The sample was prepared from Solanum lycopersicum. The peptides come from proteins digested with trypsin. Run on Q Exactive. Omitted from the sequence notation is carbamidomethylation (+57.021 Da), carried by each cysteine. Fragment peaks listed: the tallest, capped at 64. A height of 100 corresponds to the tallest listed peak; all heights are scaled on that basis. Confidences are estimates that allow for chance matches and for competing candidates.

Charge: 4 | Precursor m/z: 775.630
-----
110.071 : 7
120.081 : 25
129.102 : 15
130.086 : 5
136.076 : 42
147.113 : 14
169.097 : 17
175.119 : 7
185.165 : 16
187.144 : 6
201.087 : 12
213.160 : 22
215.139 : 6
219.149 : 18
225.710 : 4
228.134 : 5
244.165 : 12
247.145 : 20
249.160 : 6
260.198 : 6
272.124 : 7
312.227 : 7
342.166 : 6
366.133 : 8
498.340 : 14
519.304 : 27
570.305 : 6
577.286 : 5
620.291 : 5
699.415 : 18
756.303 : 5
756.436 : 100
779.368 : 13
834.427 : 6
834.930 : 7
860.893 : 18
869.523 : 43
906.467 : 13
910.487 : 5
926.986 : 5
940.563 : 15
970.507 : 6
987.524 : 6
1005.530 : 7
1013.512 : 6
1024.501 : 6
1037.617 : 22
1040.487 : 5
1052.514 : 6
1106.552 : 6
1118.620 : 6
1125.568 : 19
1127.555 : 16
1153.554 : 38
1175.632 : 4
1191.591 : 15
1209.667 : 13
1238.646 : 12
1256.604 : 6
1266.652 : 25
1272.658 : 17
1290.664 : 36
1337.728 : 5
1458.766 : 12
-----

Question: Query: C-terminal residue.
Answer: Lysine (K).

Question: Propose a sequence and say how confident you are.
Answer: LTAFHPEIDELLYSDVENDEHLCVLK
ID confidence: 99%

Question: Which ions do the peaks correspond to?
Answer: 136.076 -> imm(Y), 1153.554 -> b10, 519.304 -> y4, 1266.652 -> b11, 120.081 -> imm(F), 1125.568 -> a10, 860.893 -> y14^2, 1127.555 -> y9, 129.102 -> y1-18, 147.113 -> y1, 779.368 -> y13^2, 1238.646 -> a11, 366.133 -> int. YSD, 110.071 -> imm(H), 260.198 -> y2, 1024.501 -> b9, 570.305 -> b5, 215.139 -> b2, 1013.512 -> y8, 1256.604 -> y10, 187.144 -> a2, 130.086 -> y1-17, 620.291 -> y10-17^2, 577.286 -> b10^2